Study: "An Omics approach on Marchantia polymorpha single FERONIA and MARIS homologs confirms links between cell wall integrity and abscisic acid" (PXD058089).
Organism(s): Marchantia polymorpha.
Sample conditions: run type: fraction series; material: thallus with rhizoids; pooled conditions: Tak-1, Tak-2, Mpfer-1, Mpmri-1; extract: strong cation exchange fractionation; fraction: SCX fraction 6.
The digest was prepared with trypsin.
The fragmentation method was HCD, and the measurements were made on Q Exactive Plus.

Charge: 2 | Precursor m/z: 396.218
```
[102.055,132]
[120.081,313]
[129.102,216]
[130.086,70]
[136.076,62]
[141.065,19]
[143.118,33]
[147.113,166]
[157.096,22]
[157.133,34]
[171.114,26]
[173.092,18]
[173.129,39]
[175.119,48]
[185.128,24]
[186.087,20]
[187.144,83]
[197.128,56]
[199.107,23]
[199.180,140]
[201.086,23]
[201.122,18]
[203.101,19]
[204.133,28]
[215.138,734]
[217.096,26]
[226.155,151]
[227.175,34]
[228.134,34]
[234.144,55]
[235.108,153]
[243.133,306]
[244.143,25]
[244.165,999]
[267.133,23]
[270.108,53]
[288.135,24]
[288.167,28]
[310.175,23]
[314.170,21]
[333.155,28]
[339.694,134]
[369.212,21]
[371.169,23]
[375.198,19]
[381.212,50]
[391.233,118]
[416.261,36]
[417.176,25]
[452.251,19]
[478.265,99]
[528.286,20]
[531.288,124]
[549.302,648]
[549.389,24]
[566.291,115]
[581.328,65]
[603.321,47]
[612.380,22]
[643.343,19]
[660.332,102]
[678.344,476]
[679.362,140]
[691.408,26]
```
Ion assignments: y1 147.113 | y2 244.165 | y3 391.233 | y4 478.265 | y5 549.302 | y6 678.344 | b2 243.133 | b3 314.170 | y1-H2O 129.102 | y1-NH3 130.086 | y2-H2O 226.155 | y5-H2O 531.288 | y6-H2O 660.332 | a2 215.138 | internal EA-CO 173.092 | internal EA 201.086 | internal SF-H2O 217.096 | internal SF 235.108 | immonium E 102.055 | immonium F 120.081
Proposed sequence: LEASFPK
Match confidence: firm
Calculated monoisotopic mass: 790.4225 Da | Bond coverage: 6 of 6 | Order not shown by the fragments: none